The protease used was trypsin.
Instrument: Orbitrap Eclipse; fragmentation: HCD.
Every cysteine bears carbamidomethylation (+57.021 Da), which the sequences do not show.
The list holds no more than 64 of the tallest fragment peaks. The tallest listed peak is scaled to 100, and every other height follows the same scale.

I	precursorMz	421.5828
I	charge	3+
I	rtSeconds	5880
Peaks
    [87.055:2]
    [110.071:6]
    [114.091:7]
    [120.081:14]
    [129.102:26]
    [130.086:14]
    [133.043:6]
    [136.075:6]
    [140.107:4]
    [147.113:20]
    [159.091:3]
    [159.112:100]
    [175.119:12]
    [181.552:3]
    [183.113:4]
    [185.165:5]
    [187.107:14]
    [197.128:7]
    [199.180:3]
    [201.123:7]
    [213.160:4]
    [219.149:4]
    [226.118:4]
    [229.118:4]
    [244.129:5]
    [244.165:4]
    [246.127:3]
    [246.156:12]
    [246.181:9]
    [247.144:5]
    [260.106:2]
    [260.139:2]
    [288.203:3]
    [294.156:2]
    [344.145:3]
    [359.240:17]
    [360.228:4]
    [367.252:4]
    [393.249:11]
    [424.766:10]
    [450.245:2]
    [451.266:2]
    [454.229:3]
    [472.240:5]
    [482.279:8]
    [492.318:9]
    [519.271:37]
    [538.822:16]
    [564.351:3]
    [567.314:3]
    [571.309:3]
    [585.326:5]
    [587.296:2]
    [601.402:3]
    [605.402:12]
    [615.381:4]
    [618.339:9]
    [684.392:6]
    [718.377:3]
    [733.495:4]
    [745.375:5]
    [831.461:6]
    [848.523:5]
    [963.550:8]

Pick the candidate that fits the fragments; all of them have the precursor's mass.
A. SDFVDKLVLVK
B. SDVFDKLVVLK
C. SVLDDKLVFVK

Pick C, SVLDDKLVFVK. b and y ions with a match: 2 for A, 1 for B and 14 for C.

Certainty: very strong, 99%
Peak assignments: {"y1": 147.113, "y2": 246.181, "y3": 393.249, "y3(2+)": 197.128, "y4": 492.318, "y5": 605.402, "y6": 733.495, "y6(2+)": 367.252, "y7": 848.523, "y7(2+)": 424.766, "y8": 963.550, "y8(2+)": 482.279, "y9(2+)": 538.822, "b2": 187.107, "y1-H2O": 129.102, "y1-NH3": 130.086, "a2": 159.112, "internal VL-CO": 185.165, "internal LD-CO": 201.123, "internal VL": 213.160, "internal VF-CO": 219.149, "internal LD": 229.118, "internal DK": 244.129, "internal VF": 247.144, "internal LDD": 344.145, "internal LVF": 360.228, "internal LDDK": 472.240, "immonium F": 120.081}